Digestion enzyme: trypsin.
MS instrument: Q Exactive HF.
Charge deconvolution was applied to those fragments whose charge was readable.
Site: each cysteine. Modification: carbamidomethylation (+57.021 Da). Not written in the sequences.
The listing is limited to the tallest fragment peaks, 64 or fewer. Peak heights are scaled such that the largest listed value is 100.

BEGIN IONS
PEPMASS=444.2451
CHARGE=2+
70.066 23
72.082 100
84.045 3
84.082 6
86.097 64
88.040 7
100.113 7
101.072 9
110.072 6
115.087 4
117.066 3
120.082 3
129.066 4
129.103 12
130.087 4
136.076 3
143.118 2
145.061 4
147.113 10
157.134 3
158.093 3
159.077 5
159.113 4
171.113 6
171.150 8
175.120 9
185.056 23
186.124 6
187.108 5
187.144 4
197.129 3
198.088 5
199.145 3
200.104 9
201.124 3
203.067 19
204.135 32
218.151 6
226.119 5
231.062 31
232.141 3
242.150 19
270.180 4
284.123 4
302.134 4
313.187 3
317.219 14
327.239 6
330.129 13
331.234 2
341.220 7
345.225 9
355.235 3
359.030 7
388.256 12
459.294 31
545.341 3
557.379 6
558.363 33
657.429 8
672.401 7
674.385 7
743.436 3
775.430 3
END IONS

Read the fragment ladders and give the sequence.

A precursor at m/z 444.2451 with charge 2+ means a neutral mass of 886.476 Da.

Reading from the C-terminal end, the y series starts at water plus a proton (19.018):
y1 147.113: +128.095 = K
y2 204.135: +57.022 = G
y3 317.219: +113.084 = L/I
y4 388.256: +71.037 = A
y5 459.294: +71.038 = A
y6 558.363: +99.069 = V
y7 657.429: +99.066 = V
Going from the last y ion to the whole peptide (MH+): 230.05 = tentatively D + D

b ions read from the N-terminal end; the starting point is a proton (1.007):
b2 231.062: +230.055 = tentatively D + D
b3 330.129: +99.067 = V

Putting the steps together: [230.055 Da]VVAALGK. This is not a full sequence. Each L may be isoleucine.

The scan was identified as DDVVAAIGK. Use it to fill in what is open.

230.055 Da is DD, whose residues add up to 230.054.
Whole peptide: calculated 886.476 Da, measured 886.476.

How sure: almost certain
Peak assignments: {"72.082": "imm. V", "86.097": "imm. L/I", "558.363": "y6+", "204.135": "y2+", "231.062": "b2+", "459.294": "y5+", "203.067": "a2+", "242.150": "int(VAA)", "317.219": "y3+", "330.129": "b3+", "388.256": "y4+", "129.103": "y1-H2O+", "147.113": "y1+", "657.429": "y7+", "171.150": "int(VV-CO)", "88.040": "a1+", "341.220": "int(VVAA)", "186.124": "y2-H2O+", "171.113": "int(VA)", "84.082": "imm. K-NH3", "187.108": "y2-NH3+", "302.134": "a3+", "270.180": "int(VVA)", "130.087": "y1-NH3+", "355.235": "int(VAAI)", "199.145": "int(VV)", "313.187": "int(AAIG)", "143.118": "int(VA-CO)"}